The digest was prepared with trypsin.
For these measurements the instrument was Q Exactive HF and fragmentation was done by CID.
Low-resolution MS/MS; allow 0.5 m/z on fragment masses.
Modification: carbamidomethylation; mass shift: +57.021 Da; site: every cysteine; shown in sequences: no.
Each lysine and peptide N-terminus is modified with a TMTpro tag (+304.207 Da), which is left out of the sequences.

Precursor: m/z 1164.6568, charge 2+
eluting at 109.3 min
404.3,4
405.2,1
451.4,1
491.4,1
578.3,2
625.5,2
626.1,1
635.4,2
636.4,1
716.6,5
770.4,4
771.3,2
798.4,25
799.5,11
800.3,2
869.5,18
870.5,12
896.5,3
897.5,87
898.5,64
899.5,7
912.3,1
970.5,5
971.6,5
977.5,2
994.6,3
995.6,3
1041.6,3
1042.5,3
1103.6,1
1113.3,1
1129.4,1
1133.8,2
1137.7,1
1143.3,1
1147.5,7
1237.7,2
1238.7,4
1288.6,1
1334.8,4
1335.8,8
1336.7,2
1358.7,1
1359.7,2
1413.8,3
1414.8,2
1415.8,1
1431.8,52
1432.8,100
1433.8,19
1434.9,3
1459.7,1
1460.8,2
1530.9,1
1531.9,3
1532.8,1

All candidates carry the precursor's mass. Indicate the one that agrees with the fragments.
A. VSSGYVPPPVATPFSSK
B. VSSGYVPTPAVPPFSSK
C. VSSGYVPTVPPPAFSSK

A
b and y ions matched in the spectrum: 19 for A, 15 for B and 13 for C.

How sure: 0.99
Interpreted peaks: 404.3 b1, 405.2 b1 isotope, 578.3 b3, 716.6 y11++, 770.4 a5, 798.4 b5, 799.5 b5 isotope, 869.5 y5, 870.5 y5 isotope, 897.5 b6, 898.5 b6 isotope, 970.5 y6, 994.6 b7, 1041.6 y7, 1237.7 y9, 1334.8 y10, 1358.7 b11, 1413.8 y11-H2O, 1431.8 y11